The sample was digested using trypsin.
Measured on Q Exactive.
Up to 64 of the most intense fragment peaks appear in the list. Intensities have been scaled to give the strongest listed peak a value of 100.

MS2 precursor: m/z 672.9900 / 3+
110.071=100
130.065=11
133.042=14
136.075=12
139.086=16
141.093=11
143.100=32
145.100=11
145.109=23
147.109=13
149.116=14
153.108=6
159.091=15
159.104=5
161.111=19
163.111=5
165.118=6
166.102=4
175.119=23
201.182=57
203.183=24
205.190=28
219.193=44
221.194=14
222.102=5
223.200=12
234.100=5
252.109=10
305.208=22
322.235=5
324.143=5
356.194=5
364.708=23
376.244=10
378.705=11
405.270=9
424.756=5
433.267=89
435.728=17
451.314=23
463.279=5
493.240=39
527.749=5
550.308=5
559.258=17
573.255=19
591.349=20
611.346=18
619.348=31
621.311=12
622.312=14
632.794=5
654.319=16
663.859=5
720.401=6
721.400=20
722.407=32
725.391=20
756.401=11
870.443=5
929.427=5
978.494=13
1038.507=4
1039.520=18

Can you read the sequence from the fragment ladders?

Precursor at m/z 672.9900 and 3+, hence neutral mass 2015.948 Da.

The y-ion series, read from the C-terminus, with a start of 19.018 (water plus a proton):
y1 451.314: +432.296 = K(+304.21)
y2 611.346: +160.032 = C(+57.02)
y3 725.391: +114.045 = N
Gap between the last y ion and the whole peptide (MH+): 1291.56 = residues not identified by this step

The b series is read from the N-terminus and starts from a proton (1.007):
b1 433.267: +432.260 = Q with the terminal +304.21
b2 619.348: +186.081 = W
b3 756.401: +137.053 = H
b4 870.443: +114.042 = N

Across the two ladders, b 870.443 to the complement of y 725.391: 422.13 = residues not identified by this step

The steps fix [iTRAQ8plex]-QWHN{422.13}NC[Carbamidomethyl]K[iTRAQ8plex], where a mass stands for residues that they leave open.

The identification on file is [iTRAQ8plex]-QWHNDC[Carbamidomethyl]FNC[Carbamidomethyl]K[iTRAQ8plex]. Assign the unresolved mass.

DC[Carbamidomethyl]F weighs 422.126, for the gap of 422.13.
Calculated mass 2015.956 Da; observed 2015.948 Da.

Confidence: confident
Peak assignments: 451.314 (y(1)), 611.346 (y(2)), 725.391 (y(3)), 433.267 (b(1)), 619.348 (b(2)), 756.401 (b(3)), 378.705 (b(3)++), 870.443 (b(4)), 435.728 (b(4)++), 493.240 (b(5)++), 573.255 (b(6)++), 405.270 (a(1)), 591.349 (a(2)), 110.071 (immonium H), 133.042 (immonium C(cam)), 159.091 (immonium W), 305.208 (intact tag)